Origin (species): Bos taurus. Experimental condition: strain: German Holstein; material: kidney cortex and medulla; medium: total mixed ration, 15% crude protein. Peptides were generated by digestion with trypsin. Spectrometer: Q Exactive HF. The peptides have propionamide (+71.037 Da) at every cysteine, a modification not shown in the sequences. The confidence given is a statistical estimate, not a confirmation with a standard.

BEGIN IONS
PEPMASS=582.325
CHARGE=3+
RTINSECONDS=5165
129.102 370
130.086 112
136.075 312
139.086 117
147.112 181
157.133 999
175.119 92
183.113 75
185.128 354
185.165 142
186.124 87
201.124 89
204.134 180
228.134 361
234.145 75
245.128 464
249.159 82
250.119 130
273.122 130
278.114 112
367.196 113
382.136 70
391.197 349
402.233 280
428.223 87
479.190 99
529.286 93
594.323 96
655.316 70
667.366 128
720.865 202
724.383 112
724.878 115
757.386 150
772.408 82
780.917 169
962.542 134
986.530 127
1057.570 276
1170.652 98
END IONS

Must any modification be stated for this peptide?
Modifications to report: none.

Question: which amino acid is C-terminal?
Lysine (K).

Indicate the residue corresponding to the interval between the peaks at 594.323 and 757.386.
The two peaks differ by 163.063; this matches tyrosine (Y), residue mass 163.063.

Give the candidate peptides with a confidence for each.
AILNYIATKYNLYGK
Estimated confidence: 99%

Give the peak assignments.
129.102 [y1-H2O], 130.086 [y1-NH3], 136.075 [immonium Y], 147.112 [y1], 157.133 [a2], 185.128 [b2], 186.124 [y2-H2O], 204.134 [y2], 228.134 [int(LN)], 250.119 [int(NY-CO)], 278.114 [int(NY)], 367.196 [y3], 391.197 [int(LNY)], 529.286 [y9 2+], 594.323 [y5], 667.366 [y11 2+], 724.383 [y12 2+], 724.878 [y12 2+ isotope], 757.386 [y6], 772.408 [y13-NH3 2+], 780.917 [y13 2+], 986.530 [y8], 1057.570 [y9], 1170.652 [y10]

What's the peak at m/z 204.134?
That peak, m/z 204.134, is y2: the last 2 residues (GK), charge 1+.

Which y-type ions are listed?
y1, y2, y3, y5, y6, y8, y9, y10, y11, y12 and y13.

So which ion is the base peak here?
Ion: a2. m/z: 157.133. Corresponds to the first 2 residues (AI), charge 1+, minus CO.

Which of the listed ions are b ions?
b2.